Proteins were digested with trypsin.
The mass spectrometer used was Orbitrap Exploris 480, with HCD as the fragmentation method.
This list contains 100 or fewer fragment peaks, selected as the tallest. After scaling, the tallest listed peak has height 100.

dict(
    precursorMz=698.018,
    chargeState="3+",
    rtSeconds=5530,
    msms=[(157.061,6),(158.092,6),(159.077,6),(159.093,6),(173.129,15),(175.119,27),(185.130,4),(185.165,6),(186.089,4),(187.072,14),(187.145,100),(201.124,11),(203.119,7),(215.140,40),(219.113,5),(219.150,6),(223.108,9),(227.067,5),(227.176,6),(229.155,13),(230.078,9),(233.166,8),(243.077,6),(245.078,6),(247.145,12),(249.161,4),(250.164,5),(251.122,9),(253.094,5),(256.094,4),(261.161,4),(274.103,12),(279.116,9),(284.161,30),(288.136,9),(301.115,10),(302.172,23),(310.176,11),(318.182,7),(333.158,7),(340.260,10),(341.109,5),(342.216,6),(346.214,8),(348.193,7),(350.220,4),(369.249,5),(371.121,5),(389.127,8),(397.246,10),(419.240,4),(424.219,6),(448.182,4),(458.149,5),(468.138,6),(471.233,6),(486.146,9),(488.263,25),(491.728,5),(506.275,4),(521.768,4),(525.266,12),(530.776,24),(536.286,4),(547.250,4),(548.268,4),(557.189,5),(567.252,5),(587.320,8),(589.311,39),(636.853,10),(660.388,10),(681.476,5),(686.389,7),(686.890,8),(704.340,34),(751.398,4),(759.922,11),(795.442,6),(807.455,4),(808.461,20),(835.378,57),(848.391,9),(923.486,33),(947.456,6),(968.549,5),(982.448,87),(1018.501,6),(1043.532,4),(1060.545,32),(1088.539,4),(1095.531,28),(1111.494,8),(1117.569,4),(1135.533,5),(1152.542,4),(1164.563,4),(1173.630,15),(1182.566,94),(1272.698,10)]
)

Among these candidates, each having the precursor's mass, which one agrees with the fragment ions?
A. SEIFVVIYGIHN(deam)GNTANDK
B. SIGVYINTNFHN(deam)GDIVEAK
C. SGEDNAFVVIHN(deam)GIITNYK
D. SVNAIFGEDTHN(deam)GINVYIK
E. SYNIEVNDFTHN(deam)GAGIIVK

SGEDNAFVVIHN(deam)GIITNYK, listed as C. The number of matched b and y ions is 1 for A, 1 for B, 16 for C, 1 for D and 0 for E.

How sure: confident
Marked peaks:
b3-H2O	256.094
b3	274.103
DNA internal	301.115
y2	310.176
AFV internal	318.182
NAF internal	333.158
FVV internal	346.214
VIH internal	350.220
b4-H2O	371.121
b4	389.127
y3	424.219
DNAF internal	448.182
b5-NH3	486.146
y9-H2O(2+)	521.768
y4	525.266
y9(2+)	530.776
b6-NH3	557.189
y10(2+)	587.320
y11(2+)	636.853
y12(2+)	686.389
y12(2+) 13C	686.890
y13-NH3(2+)	751.398
y13(2+)	759.922
y14(2+)	795.442
y7	808.461
y8	923.486
y9-NH3	1043.532
y9	1060.545
b11-NH3	1152.542
y10	1173.630
y11	1272.698